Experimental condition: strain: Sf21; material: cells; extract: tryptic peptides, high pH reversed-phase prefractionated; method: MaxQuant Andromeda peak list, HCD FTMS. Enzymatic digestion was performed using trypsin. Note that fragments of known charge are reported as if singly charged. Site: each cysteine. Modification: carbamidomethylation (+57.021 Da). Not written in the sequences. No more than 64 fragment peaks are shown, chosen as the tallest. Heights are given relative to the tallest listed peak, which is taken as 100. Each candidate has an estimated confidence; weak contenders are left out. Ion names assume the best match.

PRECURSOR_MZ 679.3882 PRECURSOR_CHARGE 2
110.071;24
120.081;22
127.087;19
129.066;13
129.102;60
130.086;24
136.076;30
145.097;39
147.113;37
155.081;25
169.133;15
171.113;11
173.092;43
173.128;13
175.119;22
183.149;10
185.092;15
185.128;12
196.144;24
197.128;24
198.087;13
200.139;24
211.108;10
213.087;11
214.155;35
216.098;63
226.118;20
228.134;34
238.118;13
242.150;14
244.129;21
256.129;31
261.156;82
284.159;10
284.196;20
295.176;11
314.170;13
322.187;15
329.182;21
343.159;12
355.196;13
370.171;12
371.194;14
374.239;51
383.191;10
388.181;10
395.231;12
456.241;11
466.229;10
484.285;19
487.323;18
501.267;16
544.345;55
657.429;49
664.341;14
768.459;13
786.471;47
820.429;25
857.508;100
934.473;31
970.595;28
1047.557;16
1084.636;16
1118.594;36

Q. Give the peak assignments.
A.
147.113  y1+ +K
261.156  y2+ +N
374.239  y3+ +L
487.323  y4+ +L
544.345  y5+ +G
657.429  y6+ +L
786.471  y7+ +E
857.508  y8+ +A
970.595  y9+ +L
1084.636  y10+ +N
173.092  b2+ +AT
388.181  b4+ +TN
501.267  b5+ +L
129.102  y1-H2O+
130.086  y1-NH3+
244.129  y2-NH3+
768.459  y7-H2O+
155.081  b2-H2O+
256.129  b3-H2O+
370.171  b4-H2O+
145.097  a2+
171.113  int. LG
185.128  int. LA
198.087  int. TN-H2O
200.139  int. NL-CO
216.098  int. TN
228.134  int. NL
284.196  int. LGL
314.170  int. LAE
329.182  int. TNL
371.194  int. AELG

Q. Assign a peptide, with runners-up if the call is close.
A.
1. ATTNLAELGLLNK (confidence 99%)

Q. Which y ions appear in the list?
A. y1, y2, y3, y4, y5, y6, y7, y8, y9 and y10.

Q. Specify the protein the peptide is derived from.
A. non-specific serine/threonine protein kinase (LOC118277362, A0A9R0EWR4, Spodoptera frugiperda), residues 665 to 677 (not unique: other genes encoding it, 1).

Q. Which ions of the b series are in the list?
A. b2, b4 and b5.